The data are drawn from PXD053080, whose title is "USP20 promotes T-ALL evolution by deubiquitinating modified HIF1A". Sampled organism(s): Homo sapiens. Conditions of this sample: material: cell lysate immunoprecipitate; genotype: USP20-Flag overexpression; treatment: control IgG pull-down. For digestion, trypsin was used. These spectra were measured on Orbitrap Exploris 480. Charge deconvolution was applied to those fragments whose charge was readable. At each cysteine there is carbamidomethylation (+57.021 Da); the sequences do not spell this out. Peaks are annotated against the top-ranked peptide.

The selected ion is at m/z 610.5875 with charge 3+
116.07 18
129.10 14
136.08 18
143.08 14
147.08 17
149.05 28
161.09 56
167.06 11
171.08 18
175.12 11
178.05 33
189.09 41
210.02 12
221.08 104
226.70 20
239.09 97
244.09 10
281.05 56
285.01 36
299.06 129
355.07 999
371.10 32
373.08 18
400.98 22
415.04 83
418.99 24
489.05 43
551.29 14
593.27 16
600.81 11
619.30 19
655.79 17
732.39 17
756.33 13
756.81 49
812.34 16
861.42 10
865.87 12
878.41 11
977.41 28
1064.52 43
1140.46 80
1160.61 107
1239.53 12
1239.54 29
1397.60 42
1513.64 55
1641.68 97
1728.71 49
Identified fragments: a2 = 161.09, b2-H2O = 171.08, y1 = 175.12, b2 = 189.09, y5 = 619.30, y15-H2O 2+ = 812.34, y13 = 1513.64, y15 = 1641.68, y16 = 1728.71
Proposed peptide: TSGATCDANSVM(+15.99)NCGIR (prob. 0.90)
Modified residues: oxidation on M12 | Chemical formula: C68H116N24O29S3 | Cleavages seen: 5 of 16 | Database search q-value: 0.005 | Protein: Lysozyme g-like protein 2 (LYG2, Q86SG7) | Position in protein: 48-64 | Organism: Homo sapiens